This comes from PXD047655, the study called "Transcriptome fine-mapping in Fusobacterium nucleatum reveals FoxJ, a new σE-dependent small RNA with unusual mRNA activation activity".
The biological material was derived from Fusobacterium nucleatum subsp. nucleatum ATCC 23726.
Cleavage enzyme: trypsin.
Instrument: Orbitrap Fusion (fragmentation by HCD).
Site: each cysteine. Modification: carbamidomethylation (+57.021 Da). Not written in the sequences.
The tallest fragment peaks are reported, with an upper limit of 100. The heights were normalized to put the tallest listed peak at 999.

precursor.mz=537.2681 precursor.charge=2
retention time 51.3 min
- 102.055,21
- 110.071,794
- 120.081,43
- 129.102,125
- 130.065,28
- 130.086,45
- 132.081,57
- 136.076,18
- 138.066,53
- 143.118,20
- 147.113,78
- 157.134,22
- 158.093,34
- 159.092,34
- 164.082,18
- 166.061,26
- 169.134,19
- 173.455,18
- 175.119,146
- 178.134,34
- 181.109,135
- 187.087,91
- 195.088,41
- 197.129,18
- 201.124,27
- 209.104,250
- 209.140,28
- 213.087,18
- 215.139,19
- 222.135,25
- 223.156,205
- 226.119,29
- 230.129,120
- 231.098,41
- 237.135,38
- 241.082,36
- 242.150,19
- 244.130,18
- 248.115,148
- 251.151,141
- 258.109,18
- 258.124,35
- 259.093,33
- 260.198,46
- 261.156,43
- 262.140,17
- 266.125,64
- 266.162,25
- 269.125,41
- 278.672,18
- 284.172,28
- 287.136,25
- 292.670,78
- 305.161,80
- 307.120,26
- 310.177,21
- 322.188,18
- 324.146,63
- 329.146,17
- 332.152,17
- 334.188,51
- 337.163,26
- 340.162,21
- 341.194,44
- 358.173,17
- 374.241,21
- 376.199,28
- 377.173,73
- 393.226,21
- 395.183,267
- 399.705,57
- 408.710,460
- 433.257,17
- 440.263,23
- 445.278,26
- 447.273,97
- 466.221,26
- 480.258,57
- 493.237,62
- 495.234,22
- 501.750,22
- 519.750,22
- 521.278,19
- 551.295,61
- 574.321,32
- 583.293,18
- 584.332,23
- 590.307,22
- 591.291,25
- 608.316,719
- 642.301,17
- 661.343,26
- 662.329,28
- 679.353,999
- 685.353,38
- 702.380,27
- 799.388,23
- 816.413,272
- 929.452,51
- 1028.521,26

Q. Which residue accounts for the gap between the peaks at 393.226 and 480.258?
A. The gap amounts to 87.032; the matching residue is serine (S) at residue mass 87.032.

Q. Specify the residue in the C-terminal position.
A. Arginine, R.

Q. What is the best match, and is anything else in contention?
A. AWHAGASAFR [confident]

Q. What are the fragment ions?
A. y1 = 175.119 | y2 = 322.188 | y3 = 393.226 | y4 = 480.258 | y5 = 551.295 | y6 = 608.316 | y7 = 679.353 | y8 = 816.413 | y8 2+ = 408.710 | y9 2+ = 501.750 | b2 = 258.124 | b3 = 395.183 | b4 = 466.221 | y1-NH3 = 158.093 | y2-NH3 = 305.161 | y3-NH3 = 376.199 | y6-H2O = 590.307 | y6-NH3 = 591.291 | y7-H2O = 661.343 | y7-NH3 = 662.329 | y8-NH3 = 799.388 | y8-H2O 2+ = 399.705 | y9-NH3 2+ = 493.237 | b3-H2O = 377.173 | b7-H2O 2+ = 332.152 | a2 = 230.129 | internal-HA-CO = 181.109 | internal-HA = 209.104 | internal-HAG = 266.125 | internal-AGAS = 287.136 | internal-WH = 324.146 | internal-HAGA = 337.163 | immonium H = 110.071 | immonium F = 120.081 | immonium W = 159.092

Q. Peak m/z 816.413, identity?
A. The signal at m/z 816.413 is annotated y8: the last 8 residues (HAGASAFR), charge 1+.

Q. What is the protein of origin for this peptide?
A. N-acetylmuramoyl-L-alanine amidase (amiD, D5RC64), residues 114 to 123.